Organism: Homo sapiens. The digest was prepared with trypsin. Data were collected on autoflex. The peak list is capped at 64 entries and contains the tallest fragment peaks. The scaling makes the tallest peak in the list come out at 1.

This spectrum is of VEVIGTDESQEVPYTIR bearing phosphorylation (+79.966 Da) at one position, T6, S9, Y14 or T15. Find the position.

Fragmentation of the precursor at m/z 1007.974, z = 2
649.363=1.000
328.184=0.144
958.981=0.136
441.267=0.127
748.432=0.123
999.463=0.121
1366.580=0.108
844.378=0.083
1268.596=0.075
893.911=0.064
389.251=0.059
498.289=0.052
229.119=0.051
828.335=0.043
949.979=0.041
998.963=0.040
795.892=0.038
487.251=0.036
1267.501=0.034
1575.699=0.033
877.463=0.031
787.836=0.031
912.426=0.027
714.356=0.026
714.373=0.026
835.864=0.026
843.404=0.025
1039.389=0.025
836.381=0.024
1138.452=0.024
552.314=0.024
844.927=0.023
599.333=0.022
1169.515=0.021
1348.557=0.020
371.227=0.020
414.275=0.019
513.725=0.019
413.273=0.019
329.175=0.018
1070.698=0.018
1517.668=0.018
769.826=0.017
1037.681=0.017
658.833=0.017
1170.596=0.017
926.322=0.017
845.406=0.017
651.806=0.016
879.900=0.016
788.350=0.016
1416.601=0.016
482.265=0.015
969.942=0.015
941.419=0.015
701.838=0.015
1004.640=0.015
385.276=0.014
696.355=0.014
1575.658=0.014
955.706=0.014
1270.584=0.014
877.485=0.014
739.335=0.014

The modification is on S9: VEVIGTDES[Phospho]QEVPYTIR. A modification at S9 accounts for b6 at 599.333, b7 at 714.373 and b8 at 843.404, whereas one at T6 does not. The fragment evidence, y5 at 649.363, y6 at 748.432 and b12 at 1366.580, agrees with S9 but not with Y14. The fragment evidence, y5 at 649.363, y6 at 748.432 and b12 at 1366.580, agrees with S9 but not with T15.

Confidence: confident
Matched peaks: b2 229.12; b3 328.18; int. VIGT 371.23; y3 389.25; a4 413.27; b4 441.27; b5 498.29; y4 552.31; b6 599.33; y5 649.36; b7-H2O 696.36; b7 714.37; y6 748.43; y13^2+ 787.84; y14-NH3^2+ 835.86; b8 843.40; y14^2+ 844.38; y15-H3PO4^2+ 844.93; y7 877.49; y15^2+ 893.91; b9-H3PO4 912.43; precursor-H3PO4^2+ 958.98; precursor-H2O^2+ 998.96; precursor-NH3^2+ 999.46; b10 1138.45; b11-H3PO4 1169.52; b11 1267.50; b12-H3PO4 1268.60; b12-H2O 1348.56; b12 1366.58; y11 1416.60; y12 1517.67